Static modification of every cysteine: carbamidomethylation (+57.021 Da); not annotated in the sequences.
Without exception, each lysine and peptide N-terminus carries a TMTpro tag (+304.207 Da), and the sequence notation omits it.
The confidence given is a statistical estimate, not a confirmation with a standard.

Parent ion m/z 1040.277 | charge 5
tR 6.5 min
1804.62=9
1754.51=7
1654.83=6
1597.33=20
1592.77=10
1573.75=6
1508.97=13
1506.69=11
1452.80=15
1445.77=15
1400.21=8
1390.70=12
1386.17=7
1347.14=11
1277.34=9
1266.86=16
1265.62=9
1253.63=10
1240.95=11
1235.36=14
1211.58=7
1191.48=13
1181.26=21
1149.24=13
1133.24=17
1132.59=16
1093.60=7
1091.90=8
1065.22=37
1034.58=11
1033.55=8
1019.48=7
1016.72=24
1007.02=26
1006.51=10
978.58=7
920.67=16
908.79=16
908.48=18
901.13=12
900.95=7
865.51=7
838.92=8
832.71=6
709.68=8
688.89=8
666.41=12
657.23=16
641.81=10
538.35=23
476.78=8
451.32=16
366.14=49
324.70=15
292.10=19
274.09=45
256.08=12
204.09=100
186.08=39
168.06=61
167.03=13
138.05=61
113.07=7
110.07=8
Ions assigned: 110.07 [imm(H)] | 138.05 [ox HexNAc fragment] | 168.06 [ox HexNAc-2H2O] | 186.08 [ox HexNAc-H2O] | 204.09 [ox HexNAc] | 274.09 [ox NeuAc-H2O] | 292.10 [ox NeuAc] | 324.70 [y3-H2O++] | 366.14 [ox HexHexNAc] | 451.32 [y1] | 538.35 [y2] | 657.23 [ox HexHexNAcNeuAc] | 666.41 [y3] | 688.89 [y10-H2O++] | 865.51 [y5] | 978.58 [y6] | 1006.51 [b17++] | 1093.60 [y7] | 1132.59 [Y2+++] | 1181.26 [Y2+Fuc+++]
Hits:
* NNATVHEQVGGPSLTSDLQAQSK with an N-glycan of about 2206 Da, composition not settled, taking the precursor as the M+2 isotope peak	high
Precursor neutral mass: 5196.349 Da

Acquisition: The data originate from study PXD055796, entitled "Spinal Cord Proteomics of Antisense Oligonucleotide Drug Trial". This sample is of Homo sapiens origin. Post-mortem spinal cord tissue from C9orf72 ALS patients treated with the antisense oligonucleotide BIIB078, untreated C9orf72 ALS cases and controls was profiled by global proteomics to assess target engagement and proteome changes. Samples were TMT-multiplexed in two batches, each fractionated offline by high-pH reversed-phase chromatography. The sample: run type: fraction series; material: spinal cord tissue; extract: high-pH reversed-phase peptide fraction; fraction: 56. The proteins were cleaved with trypsin. Fragmentation by HCD; spectra measured on Orbitrap Astral.